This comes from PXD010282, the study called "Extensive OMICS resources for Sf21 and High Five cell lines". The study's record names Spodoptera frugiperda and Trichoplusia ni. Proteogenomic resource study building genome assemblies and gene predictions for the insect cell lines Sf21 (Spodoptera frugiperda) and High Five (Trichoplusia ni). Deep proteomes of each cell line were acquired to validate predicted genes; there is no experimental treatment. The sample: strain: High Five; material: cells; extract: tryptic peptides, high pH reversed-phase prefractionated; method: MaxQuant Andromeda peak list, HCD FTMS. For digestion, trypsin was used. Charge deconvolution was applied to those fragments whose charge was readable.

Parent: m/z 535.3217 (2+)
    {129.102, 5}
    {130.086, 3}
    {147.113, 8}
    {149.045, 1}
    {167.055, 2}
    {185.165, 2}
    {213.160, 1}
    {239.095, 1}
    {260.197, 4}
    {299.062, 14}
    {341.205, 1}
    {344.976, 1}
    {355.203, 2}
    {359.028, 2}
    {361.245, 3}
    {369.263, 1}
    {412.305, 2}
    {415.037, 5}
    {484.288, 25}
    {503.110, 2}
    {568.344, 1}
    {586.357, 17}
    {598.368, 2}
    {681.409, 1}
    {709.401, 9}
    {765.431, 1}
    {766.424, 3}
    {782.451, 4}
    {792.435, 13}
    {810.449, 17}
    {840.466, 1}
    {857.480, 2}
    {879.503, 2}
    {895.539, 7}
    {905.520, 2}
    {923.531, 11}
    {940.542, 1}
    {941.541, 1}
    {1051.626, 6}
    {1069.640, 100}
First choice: IVRDPQTLK, probability 99%
Molecular formula: C47H84N14O14; Theoretical neutral mass: 1068.6291 Da; Intensity explained: 83%; Bonds covered: 6 of 8; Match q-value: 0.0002; Observed mass: 1068.629 Da
Ion assignments: y1-H2O at 129.102 | y1-NH3 at 130.086 | y1 at 147.113 | a2 at 185.165 | b2 at 213.160 | y2 at 260.197 | b6(2+) at 355.203 | y3 at 361.245 | b3 at 369.263 | b4 at 484.288 | y5-H2O at 568.344 | y5 at 586.357 | a6 at 681.409 | b6 at 709.401 | a7 at 782.451 | b7-H2O at 792.435 | b7 at 810.449 | y7-NH3 at 840.466 | y7 at 857.480 | a8 at 895.539 | b8-H2O at 905.520 | b8 at 923.531 | prec at 1069.640